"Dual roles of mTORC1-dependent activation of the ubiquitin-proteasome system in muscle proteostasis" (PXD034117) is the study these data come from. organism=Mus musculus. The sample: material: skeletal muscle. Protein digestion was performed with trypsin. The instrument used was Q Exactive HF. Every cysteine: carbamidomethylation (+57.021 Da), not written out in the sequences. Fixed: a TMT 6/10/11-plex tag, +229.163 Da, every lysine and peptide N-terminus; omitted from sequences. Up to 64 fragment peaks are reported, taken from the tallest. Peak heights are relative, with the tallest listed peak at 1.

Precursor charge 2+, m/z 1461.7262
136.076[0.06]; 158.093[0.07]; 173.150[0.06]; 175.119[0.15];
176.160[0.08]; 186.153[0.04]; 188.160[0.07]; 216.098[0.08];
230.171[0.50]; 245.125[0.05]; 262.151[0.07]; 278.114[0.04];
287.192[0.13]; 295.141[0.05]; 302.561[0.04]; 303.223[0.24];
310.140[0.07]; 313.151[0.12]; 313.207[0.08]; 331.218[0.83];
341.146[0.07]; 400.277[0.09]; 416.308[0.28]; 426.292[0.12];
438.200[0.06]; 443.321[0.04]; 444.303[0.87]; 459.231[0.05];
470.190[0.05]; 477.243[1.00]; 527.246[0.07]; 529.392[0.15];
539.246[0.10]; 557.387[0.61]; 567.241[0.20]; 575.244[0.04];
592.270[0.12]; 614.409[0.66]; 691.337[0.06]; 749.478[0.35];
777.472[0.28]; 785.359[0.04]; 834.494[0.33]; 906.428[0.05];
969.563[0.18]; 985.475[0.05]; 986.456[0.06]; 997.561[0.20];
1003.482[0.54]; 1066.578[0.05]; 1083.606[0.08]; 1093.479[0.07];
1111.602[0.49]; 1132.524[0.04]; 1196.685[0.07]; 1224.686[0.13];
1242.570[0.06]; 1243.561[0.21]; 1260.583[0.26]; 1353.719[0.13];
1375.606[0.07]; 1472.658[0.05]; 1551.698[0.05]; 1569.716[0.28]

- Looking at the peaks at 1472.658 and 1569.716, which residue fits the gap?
  For a gap of 97.058, the match is proline (P), with residue mass 97.053.

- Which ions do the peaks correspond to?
  - 175.119: y1 +R
- 262.151: y2 +S
- 477.243: y4 +SQ
- 592.270: y5 +D
- 691.337: y6 +V
- 906.428: y8 +SQ
- 1003.482: y9 +P
- 1132.524: y10 +E
- 1260.583: y11 +Q
- 1375.606: y12 +D
- 1472.658: y13 +P
- 1569.716: y14 +P
- 785.359: y14 2+
- 331.218: b1 +T
- 444.303: b2 +L
- 557.387: b3 +L
- 614.409: b4 +G
- 777.472: b5 +Y
- 834.494: b6 +G
- 997.561: b7 +Y
- 1111.602: b8 +N
- 1224.686: b9 +I
- 1353.719: b10 +E
- 158.093: y1-NH3
- 245.125: y2-NH3
- 459.231: y4-H2O
- 575.244: y5-NH3
- 985.475: y9-H2O
- 986.456: y9-NH3
- 1242.570: y11-H2O
- 1243.561: y11-NH3
- 1551.698: y14-H2O
- 426.292: b2-H2O
- 303.223: a1
- 416.308: a2
- 529.392: a3
- 749.478: a5
- 969.563: a7
- 1083.606: a8
- 1196.685: a9
- 216.098: internal-SQ
- 278.114: internal-YN
- 295.141: internal-PSQ-H2O
- 310.140: internal-PPD
- 313.151: internal-PSQ
- 341.146: internal-PDQ
- 438.200: internal-PPDQ
- 470.190: internal-PDQE
- 527.246: internal-PSQVD
- 567.241: internal-PPDQE
- 136.076: immonium Y
- 230.171: tag ion

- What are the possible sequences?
  TLLGYGYNIEPPDQEPSQVDSQSR
Estimated confidence: 0.99

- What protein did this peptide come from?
  Ryanodine receptor 1 (Ryr1, E9PZQ0), residues 1046 to 1069.

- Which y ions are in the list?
  y1, y2, y4, y5, y6, y8, y9, y10, y11, y12, y13 and y14.